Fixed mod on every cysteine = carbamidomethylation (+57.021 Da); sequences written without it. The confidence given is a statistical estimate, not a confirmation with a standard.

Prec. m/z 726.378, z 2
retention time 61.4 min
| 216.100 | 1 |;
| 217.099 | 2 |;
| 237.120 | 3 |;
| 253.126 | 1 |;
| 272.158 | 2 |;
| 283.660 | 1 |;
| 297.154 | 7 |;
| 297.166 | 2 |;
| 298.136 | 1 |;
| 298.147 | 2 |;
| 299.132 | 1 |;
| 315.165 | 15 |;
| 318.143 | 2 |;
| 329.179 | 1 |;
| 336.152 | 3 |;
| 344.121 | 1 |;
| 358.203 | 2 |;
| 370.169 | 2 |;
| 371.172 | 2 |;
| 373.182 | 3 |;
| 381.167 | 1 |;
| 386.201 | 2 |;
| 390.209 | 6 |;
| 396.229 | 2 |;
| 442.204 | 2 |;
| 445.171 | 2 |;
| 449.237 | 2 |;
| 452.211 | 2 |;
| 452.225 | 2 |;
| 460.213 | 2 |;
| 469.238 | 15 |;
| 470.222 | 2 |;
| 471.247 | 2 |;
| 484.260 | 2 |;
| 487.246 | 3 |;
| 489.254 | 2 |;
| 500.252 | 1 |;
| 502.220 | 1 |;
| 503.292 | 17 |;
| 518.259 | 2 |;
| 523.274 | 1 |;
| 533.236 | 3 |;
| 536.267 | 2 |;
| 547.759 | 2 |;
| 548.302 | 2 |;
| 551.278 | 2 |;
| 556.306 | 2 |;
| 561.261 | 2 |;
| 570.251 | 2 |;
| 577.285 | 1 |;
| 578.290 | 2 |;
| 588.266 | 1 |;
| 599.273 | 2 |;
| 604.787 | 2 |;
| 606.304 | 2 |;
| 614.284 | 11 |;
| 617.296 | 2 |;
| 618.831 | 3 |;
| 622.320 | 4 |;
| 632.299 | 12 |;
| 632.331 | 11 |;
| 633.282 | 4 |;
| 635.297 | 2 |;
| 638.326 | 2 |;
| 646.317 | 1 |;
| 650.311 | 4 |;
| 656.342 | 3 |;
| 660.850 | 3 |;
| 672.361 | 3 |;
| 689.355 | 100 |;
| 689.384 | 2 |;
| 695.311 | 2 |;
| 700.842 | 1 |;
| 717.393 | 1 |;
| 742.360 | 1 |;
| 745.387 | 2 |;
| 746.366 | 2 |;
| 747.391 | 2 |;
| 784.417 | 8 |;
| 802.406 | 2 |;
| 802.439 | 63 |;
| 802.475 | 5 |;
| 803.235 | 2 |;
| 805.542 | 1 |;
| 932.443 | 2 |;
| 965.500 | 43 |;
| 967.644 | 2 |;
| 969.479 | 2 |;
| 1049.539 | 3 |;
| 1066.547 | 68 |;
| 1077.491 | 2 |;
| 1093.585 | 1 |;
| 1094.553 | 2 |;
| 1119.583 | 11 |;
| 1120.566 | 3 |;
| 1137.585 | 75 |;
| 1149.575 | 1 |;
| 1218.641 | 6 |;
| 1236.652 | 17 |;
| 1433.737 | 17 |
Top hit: NTVATYLGELQSR (prob. 50%); else NTVATYLGEIQSR (prob. 50%)
The I/L forms fit the peaks equally well.
Annotated peaks under the best match: {"272.16": "int(TVA)", "297.15": "b3-H2O", "298.14": "b3-NH3", "315.17": "b3", "318.14": "int(ATY-H2O)", "329.18": "int(LQS)", "336.15": "int(ATY)", "373.18": "y3-NH3", "386.20": "b4", "390.21": "y3", "449.24": "int(ATYL)", "469.24": "b5-H2O", "470.22": "b5-NH3", "487.25": "b5", "503.29": "y4", "618.83": "y11^2", "622.32": "a6", "632.30": "b6-H2O", "632.33": "y5", "633.28": "b6-NH3", "650.31": "b6", "689.36": "y6", "745.39": "b7-H2O", "746.37": "b7-NH3", "802.41": "b8-H2O", "802.44": "y7", "965.50": "y8", "1066.55": "y9", "1119.58": "y10-H2O", "1120.57": "y10-NH3", "1137.59": "y10", "1218.64": "y11-H2O", "1236.65": "y11"}

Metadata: Proteins were digested with trypsin. The measurements were made on timsTOF Pro.